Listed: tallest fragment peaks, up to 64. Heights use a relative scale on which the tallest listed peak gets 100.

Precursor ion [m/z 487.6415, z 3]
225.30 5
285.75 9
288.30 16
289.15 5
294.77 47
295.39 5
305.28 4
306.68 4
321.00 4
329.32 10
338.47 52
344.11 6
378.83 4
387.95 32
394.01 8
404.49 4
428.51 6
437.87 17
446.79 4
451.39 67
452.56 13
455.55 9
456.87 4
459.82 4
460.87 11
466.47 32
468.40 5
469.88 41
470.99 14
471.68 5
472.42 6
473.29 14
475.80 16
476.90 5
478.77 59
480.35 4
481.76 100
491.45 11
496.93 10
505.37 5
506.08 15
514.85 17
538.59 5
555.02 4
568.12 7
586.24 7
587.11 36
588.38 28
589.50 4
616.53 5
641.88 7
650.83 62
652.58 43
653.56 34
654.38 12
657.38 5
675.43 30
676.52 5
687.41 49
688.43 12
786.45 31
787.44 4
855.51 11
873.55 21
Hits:
1. (+304.21)-VSPVVSHK(+304.21) (prob. 99%)
Modified residues: a TMTpro tag on the N-terminus and a TMTpro tag on K8; Theoretical neutral mass: 1459.9008 Da; Matched intensity: 49%; Cleavages seen: 4 of 7; Source protein: Integrin alpha-V (ITGAV, P06756); Position in protein: 756-763; Taxon: Homo sapiens; Measured neutral mass: 1459.903 Da; Order taken from the database: V1-S2, P3-V4, S6-H7
Interpreted peaks: 481.76: p-H2O+++, 451.39: y1, 338.47: y3++, 687.41: b4, 294.77: y2++ or b3++, 387.95: y4++, 786.45: b5, 675.43: y3, 588.38: y2 or b3, 873.55: y5 or b6, 506.08: b7++, 473.29: b2-H2O, 452.56: y1 13C, 688.43: b4 13C, 855.51: b6-H2O or y5-H2O, 491.45: b2, 496.93: b7-H2O++, 657.38: y3-H2O, 676.52: y3 13C, 787.44: b5 13C

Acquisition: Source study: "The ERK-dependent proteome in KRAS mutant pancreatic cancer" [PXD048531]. organism=Homo sapiens. The study maps ERK-dependent protein and phosphosite changes in KRAS mutant pancreatic cancer cell lines treated with the selective ERK1/2 inhibitor SCH772984 or DMSO for 1 and 24 h. Each cell line forms one TMTpro 16-plex set (quadruplicates per condition and time), fractionated by high-pH reversed phase and analysed for global proteome and Fe-NTA/TiO2-enriched phosphoproteome. Urea lysis, reduction/alkylation, LysC/trypsin digestion, TMTpro 16-plex labelling, high-pH RP fractionation (24 proteome fractions; Fe-NTA then TiO2 phosphoenrichment), nanoLC C18 120 min on Orbitrap Fusion Lumos, SPS-MS3 for proteome, HCD MS2 for phosphoproteome. Experimental condition: material: cultured cells; health: pancreatic ductal adenocarcinoma (KRAS mutant); extract: total peptides (global proteome); multiplexed conditions: SCH772984 1 uM vs vehicle (DMSO), 1 h and 24 h; fraction: 15. The proteins underwent trypsin digestion. How were the spectra acquired? On Orbitrap Fusion Lumos, using CID. Fragment masses are of low resolution, good to about 0.5 m/z.